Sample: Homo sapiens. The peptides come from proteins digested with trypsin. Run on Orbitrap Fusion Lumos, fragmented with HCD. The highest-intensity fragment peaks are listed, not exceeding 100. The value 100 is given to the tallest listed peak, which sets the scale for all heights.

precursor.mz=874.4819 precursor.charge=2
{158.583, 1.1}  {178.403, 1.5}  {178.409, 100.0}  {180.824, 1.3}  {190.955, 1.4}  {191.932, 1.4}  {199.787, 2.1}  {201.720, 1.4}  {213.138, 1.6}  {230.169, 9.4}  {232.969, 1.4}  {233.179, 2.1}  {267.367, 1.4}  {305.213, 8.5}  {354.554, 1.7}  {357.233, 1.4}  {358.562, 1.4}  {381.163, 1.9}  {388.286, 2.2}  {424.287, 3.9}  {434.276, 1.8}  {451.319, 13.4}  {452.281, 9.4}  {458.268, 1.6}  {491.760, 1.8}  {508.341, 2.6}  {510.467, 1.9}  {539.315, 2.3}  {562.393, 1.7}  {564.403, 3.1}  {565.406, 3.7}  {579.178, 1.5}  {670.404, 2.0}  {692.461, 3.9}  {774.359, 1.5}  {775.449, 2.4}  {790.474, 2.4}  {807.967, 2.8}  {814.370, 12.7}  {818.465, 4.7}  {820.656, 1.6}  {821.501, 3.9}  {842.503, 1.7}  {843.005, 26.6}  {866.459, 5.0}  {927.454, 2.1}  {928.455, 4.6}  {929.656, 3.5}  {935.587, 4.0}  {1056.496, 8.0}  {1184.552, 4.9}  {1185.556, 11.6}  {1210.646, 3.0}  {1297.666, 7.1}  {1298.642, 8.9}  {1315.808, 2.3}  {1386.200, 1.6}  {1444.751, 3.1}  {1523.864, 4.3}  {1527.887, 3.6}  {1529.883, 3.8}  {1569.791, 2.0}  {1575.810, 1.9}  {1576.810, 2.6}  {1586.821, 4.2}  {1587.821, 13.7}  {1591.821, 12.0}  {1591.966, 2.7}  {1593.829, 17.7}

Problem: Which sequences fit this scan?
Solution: [TMTpro]-FSC[Carbamidomethyl]DIEQLK[TMTpro]
Chance of being right: 99%

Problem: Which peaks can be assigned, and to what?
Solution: y1+ 451.319, y2+ 564.403, y3+ 692.461, y4+ 821.501, b1+ 452.281, b2+ 539.315, b4+ 814.370, b5+ 927.454, b6+ 1056.496, b7+ 1184.552, a1+ 424.287, cleaved tag 305.213

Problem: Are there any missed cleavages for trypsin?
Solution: No, none.

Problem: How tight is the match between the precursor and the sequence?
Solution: The computed m/z is 874.4809; the error is therefore +1.2 ppm.

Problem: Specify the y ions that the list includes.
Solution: y1, y2, y3 and y4.

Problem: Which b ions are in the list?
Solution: b1, b2, b4, b5, b6 and b7.